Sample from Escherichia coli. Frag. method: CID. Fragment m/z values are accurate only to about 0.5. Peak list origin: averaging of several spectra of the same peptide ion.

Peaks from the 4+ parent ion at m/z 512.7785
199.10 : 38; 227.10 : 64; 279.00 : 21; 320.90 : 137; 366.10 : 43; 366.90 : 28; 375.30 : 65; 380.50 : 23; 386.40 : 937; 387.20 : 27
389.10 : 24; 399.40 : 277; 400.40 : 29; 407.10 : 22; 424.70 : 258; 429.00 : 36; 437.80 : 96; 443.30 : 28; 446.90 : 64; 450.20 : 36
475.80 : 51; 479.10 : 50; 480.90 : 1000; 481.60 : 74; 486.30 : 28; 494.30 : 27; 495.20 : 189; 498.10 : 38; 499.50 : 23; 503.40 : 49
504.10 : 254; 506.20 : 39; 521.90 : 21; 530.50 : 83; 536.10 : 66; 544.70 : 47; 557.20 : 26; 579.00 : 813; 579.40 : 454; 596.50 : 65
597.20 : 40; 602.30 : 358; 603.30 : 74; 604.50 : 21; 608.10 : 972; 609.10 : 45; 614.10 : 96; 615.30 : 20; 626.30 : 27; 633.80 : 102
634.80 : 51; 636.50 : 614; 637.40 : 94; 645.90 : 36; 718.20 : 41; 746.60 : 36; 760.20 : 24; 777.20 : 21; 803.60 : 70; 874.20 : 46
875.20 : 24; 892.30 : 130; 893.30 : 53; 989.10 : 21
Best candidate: LLSENGYDPVYGARPLKR (prob. 99%)
PTMs: none
Formula: C92H146N26O27
Calculated mass: 2047.0851 Da
Cleavages seen: 8 of 17
Source protein: Chaperone protein ClpB (clpB, P63284)
Protein positions: 802-819
Order taken from the database: S3-E4, Y11-R18
Interpreted peaks: 199.10 a2 | 227.10 b2 | 386.40 y10^3 | 399.40 y7^2 or y3-NH3 | 424.70 y11^3 | 443.30 b4 | 480.90 y8^2 | 495.20 b9^2 or y4-H2O | 530.50 y9^2 | 557.20 b5 | 579.00 y10^2 | 608.10 y16^3 | 614.10 b6 | 636.50 y11^2 | 746.60 y13^2 | 803.60 y14^2 | 892.30 b8 | 893.30 b8 isotope